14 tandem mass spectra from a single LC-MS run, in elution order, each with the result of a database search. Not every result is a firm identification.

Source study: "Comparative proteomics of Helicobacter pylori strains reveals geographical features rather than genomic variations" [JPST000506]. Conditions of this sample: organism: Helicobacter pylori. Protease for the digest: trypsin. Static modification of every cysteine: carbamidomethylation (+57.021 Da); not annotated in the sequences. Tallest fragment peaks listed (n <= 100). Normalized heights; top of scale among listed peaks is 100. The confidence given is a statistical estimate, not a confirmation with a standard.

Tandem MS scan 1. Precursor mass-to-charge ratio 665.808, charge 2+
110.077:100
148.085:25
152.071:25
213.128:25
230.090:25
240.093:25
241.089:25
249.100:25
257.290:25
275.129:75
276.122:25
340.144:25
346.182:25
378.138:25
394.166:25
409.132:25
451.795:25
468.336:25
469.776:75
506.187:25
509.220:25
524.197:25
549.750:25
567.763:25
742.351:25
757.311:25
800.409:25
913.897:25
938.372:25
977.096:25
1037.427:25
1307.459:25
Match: no confident match

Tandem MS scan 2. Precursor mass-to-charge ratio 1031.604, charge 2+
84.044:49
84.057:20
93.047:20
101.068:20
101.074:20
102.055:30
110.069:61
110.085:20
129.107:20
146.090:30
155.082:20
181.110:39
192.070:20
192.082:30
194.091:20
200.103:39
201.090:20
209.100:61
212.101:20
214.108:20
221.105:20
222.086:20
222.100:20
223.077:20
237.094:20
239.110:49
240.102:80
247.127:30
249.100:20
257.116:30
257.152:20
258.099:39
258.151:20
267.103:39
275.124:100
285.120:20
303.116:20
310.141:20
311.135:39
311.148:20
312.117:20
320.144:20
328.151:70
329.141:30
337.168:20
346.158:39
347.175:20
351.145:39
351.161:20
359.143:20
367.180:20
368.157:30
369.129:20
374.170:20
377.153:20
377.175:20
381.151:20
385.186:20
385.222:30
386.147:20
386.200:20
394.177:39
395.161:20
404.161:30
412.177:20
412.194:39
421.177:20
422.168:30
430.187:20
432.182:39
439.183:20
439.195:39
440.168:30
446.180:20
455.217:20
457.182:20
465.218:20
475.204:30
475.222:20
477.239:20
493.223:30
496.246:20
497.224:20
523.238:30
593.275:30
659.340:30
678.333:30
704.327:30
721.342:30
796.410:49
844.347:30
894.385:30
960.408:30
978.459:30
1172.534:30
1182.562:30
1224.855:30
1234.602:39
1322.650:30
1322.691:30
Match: unidentified

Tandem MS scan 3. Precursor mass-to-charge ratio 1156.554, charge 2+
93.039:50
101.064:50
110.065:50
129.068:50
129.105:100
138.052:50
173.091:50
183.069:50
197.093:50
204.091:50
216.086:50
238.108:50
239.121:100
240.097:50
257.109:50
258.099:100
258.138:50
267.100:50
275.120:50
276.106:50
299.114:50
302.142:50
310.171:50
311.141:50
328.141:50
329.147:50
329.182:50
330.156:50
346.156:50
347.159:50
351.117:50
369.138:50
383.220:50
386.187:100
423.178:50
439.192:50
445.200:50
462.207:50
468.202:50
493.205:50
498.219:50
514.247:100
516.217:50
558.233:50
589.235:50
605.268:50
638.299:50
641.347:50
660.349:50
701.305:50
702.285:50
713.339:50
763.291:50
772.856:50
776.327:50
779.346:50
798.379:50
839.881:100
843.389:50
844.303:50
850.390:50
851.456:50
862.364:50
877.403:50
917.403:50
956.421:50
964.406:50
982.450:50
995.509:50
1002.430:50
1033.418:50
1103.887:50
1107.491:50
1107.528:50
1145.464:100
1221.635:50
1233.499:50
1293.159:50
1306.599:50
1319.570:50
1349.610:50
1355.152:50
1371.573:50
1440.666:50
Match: none found

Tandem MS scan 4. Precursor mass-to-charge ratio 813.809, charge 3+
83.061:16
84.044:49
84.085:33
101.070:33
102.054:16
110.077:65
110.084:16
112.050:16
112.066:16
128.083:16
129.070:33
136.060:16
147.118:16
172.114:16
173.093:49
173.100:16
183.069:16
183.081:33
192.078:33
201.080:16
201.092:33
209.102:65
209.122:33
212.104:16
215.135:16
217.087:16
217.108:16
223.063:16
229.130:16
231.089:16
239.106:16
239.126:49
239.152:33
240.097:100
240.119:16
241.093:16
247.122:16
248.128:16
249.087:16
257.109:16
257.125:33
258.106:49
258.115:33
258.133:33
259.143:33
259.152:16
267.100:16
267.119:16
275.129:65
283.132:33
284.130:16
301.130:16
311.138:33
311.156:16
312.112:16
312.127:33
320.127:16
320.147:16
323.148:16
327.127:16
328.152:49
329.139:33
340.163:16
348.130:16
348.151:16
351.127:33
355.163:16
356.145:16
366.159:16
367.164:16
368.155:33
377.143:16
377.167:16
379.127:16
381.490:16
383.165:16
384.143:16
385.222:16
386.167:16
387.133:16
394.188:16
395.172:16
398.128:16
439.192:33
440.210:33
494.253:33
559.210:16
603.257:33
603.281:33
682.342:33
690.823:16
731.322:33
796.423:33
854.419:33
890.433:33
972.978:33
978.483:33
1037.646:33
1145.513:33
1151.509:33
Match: none found

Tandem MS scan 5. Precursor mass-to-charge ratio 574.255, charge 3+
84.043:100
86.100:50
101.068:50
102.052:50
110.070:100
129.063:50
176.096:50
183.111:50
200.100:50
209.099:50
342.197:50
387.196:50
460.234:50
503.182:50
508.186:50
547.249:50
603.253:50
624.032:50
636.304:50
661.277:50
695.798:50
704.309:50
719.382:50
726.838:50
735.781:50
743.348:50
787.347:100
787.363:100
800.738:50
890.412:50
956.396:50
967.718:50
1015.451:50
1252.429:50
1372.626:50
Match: no confident match

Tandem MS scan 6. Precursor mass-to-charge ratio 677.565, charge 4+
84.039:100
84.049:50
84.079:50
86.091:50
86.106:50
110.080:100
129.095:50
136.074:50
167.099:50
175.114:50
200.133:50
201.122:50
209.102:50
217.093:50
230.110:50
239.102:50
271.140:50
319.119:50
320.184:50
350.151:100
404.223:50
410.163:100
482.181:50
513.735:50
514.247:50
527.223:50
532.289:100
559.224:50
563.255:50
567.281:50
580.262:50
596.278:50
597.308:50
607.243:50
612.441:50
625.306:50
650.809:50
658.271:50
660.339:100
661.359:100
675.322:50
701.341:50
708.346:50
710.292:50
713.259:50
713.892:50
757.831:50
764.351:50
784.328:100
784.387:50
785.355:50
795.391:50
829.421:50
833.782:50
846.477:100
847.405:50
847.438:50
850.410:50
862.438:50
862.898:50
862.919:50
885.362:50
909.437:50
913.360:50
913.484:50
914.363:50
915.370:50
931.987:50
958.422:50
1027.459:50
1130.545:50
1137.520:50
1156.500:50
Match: not identified

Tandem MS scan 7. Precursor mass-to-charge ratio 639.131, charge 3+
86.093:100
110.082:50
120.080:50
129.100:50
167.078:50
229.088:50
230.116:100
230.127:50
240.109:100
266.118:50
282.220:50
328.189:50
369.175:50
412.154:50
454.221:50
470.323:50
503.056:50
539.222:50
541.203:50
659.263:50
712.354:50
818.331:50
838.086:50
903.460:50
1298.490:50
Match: no reliable match

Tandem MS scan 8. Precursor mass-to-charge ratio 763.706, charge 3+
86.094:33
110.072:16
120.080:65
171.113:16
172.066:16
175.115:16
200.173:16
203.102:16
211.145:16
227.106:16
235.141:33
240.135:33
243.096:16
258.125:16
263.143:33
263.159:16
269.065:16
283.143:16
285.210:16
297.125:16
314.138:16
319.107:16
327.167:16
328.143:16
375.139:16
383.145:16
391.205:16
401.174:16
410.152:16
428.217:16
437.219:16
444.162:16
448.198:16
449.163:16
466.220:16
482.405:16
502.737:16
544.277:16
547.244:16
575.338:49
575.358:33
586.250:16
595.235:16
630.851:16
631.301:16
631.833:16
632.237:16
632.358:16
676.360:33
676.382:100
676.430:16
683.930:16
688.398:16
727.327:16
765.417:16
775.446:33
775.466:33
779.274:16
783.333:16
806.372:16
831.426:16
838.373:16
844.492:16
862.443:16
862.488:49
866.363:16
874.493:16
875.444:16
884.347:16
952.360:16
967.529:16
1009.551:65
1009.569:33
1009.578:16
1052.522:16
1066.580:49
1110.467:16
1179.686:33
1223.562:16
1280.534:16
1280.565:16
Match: VYSESACSPELGFSVTGVIMR
Est. probability: 0.90
Formula: C99H157N25O33S2; Theoretical neutral mass: 2288.0817 Da; Matched intensity: 34%; Backbone bonds with an ion: 9 of 20; Order taken from the database: V1-Y2, S3-S5, A6-S8, P9-L11, G17-R21
Ions assigned:
575.338: y5+
676.382: y6+
775.446: y7+
862.488: y8+
1009.551: y9+
1066.580: y10+
862.443: y16++
263.143: b2+
884.347: b8+
1280.534: b12+
235.141: a2+
314.138: int SPE
319.107: int SAC
544.277: int PELGF
86.094: imm(L/I)
120.080: imm(F)

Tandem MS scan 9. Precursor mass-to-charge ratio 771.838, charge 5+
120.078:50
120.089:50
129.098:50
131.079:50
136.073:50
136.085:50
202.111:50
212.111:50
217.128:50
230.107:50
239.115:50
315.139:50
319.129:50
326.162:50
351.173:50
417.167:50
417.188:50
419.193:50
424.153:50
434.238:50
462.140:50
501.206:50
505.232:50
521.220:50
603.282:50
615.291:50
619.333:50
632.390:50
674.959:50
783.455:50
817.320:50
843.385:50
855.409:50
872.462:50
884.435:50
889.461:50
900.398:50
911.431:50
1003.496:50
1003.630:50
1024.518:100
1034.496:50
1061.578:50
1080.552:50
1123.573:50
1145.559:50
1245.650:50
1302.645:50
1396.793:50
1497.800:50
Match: none found

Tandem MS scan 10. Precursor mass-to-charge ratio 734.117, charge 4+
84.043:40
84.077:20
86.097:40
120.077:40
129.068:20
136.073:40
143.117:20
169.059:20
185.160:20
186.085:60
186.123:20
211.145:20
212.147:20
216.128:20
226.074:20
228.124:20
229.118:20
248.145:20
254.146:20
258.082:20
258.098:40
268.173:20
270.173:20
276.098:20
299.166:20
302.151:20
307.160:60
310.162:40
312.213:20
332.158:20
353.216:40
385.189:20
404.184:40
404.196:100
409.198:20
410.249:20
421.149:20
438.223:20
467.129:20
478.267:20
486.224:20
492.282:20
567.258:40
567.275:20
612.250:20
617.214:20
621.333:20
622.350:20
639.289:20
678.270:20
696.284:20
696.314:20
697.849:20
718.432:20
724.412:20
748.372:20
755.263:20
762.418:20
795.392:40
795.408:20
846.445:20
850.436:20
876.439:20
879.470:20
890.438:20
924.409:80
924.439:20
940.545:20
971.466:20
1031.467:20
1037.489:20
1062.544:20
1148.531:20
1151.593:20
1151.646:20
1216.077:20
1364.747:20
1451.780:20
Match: no confident match

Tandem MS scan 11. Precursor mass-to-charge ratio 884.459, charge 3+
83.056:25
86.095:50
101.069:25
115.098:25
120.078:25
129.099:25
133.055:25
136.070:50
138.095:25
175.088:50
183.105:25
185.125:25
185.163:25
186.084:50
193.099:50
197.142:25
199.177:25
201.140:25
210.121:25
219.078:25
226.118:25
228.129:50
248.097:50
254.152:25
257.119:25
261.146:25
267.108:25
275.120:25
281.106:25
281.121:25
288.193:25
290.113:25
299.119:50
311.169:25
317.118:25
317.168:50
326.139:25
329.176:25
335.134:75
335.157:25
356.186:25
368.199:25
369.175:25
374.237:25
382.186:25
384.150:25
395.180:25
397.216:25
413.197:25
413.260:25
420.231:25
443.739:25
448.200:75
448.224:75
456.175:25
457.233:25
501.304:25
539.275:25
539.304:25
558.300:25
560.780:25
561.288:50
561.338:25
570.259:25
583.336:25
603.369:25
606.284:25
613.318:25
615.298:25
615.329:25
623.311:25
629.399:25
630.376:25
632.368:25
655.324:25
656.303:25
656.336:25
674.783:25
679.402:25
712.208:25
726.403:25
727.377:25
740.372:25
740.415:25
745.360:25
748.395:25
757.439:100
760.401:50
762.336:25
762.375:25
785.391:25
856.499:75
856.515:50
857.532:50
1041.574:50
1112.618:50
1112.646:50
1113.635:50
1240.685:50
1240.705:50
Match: LAVGCCIVLFSCVMNANNIQIVR
Est. probability: 0.45
Competing matches: another sequence or form (prob. 0.55)
Ions assigned:
856.499: y7+
1041.574: y9+
185.125: b2+
86.095: imm(L/I)
120.078: imm(F)

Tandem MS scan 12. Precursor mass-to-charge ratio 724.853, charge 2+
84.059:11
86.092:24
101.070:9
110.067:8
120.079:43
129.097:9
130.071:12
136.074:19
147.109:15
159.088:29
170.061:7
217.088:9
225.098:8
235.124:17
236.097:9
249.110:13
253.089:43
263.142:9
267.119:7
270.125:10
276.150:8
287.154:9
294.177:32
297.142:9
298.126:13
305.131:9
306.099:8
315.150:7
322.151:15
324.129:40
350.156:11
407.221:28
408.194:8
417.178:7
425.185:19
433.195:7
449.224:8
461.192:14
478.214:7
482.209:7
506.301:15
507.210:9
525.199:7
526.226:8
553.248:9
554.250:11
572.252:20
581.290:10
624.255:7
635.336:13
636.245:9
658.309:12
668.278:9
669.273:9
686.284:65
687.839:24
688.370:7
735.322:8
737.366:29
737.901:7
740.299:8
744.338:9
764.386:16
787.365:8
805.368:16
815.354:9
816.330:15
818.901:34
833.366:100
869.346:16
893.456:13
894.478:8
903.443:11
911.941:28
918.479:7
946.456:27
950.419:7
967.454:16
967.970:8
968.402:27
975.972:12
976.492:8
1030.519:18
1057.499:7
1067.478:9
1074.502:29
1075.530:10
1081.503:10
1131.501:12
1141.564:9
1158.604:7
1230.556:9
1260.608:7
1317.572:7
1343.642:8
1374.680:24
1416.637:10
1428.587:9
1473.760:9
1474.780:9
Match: unknown

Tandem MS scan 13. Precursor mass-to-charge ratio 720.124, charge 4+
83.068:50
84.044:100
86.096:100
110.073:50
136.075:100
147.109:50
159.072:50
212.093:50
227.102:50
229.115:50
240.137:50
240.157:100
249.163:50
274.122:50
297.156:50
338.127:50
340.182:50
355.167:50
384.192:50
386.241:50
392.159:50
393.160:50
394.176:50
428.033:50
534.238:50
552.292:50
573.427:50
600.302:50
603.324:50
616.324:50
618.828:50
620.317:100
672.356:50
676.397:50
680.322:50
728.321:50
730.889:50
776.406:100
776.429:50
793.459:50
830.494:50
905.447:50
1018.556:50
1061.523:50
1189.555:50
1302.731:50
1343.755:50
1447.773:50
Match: no confident match

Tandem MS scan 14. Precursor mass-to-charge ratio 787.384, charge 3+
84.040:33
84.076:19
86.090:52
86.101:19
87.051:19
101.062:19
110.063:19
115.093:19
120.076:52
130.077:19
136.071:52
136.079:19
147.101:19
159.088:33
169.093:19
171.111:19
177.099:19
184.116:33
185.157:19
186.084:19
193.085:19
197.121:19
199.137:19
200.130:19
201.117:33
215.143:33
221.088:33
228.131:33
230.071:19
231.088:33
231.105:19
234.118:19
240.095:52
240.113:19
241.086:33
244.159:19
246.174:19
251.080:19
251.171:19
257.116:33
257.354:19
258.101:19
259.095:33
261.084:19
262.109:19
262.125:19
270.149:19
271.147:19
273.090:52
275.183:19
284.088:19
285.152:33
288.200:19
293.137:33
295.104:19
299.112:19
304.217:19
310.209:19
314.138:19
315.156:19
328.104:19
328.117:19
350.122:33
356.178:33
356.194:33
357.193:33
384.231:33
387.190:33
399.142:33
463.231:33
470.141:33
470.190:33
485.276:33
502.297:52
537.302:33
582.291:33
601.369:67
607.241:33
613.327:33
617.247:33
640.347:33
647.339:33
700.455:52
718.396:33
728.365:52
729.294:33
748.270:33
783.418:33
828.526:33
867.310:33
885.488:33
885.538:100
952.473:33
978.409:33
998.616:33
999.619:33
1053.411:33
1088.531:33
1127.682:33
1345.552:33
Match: unknown